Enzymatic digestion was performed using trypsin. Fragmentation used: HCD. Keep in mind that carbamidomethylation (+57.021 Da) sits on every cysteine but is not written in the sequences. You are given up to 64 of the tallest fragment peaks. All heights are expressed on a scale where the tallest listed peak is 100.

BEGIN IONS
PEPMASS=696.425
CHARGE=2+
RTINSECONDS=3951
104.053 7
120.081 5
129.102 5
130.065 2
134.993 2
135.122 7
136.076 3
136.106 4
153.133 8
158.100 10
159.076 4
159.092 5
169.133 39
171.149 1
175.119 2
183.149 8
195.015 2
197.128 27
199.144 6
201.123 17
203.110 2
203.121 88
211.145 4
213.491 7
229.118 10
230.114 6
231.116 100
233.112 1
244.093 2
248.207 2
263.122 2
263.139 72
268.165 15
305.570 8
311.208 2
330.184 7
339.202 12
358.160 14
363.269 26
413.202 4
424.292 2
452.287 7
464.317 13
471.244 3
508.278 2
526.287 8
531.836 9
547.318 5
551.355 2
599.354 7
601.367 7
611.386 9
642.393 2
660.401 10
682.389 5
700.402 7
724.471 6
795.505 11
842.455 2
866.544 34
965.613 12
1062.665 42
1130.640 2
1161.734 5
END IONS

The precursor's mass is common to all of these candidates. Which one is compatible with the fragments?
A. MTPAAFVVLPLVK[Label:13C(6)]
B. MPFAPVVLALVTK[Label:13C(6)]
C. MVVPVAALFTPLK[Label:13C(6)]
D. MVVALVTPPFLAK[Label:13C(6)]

The answer is MVVPVAALFTPLK[Label:13C(6)], option C. Matched b and y fragment ions: 1 for A, 1 for B, 13 for C and 6 for D.

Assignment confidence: 0.99
Peaks accounted for: 104.053: immonium M, 120.081: immonium F, 135.122: y1-H2O, 136.106: y1-NH3, 153.133: y1, 169.133: VP-CO internal, 171.149: VV-CO internal, 183.149: PL-CO internal, 197.128: VP internal, 199.144: VV internal, 203.121: a2, 211.145: PL internal, 231.116: b2, 248.207: y2-H2O, 268.165: PVA internal, 330.184: b3, 339.202: PVAA internal, 363.269: y3, 452.287: PVAAL internal, 464.317: y4, 531.836: y10++, 599.354: PVAALF internal, 611.386: y5, 724.471: y6, 795.505: y7, 866.544: y8, 965.613: y9, 1062.665: y10, 1161.734: y11